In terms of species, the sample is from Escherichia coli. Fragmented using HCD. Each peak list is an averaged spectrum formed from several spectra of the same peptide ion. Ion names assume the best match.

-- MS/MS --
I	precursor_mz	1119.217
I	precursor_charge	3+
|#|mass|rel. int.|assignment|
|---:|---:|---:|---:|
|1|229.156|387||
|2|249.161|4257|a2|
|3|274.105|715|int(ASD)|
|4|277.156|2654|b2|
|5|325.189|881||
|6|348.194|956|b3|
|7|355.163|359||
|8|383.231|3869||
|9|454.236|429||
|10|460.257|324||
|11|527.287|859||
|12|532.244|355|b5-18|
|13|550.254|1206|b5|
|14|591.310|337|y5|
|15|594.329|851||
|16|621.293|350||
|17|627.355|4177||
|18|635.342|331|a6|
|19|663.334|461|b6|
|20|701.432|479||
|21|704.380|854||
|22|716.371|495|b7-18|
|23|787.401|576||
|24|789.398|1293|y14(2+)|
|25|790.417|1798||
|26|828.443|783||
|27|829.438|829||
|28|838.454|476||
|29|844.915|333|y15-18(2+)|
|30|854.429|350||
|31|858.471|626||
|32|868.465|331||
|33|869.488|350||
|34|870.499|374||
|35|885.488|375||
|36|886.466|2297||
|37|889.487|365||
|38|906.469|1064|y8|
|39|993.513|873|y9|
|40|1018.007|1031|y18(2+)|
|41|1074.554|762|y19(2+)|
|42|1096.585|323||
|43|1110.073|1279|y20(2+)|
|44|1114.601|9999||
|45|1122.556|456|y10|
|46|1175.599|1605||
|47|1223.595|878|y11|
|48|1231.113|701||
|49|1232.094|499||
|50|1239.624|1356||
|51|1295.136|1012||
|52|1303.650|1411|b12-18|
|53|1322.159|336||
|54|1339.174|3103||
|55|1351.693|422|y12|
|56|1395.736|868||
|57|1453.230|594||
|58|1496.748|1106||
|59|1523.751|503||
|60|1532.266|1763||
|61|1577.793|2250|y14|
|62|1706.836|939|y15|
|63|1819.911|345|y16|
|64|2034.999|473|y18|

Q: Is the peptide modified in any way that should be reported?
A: Yes, the peptide carries oxidation on M10.

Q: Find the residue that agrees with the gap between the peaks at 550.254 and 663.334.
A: The spacing of 113.080 matches leucine or isoleucine (L/I), whose residue mass is 113.084.

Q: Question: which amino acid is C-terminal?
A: The residue is arginine (R).

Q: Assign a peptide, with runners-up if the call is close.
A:
1) YIASDIAQQM[Oxidation]ALSQIEPEKTESPFASLSER (99%)

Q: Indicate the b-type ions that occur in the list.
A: b2, b3, b5 and b6.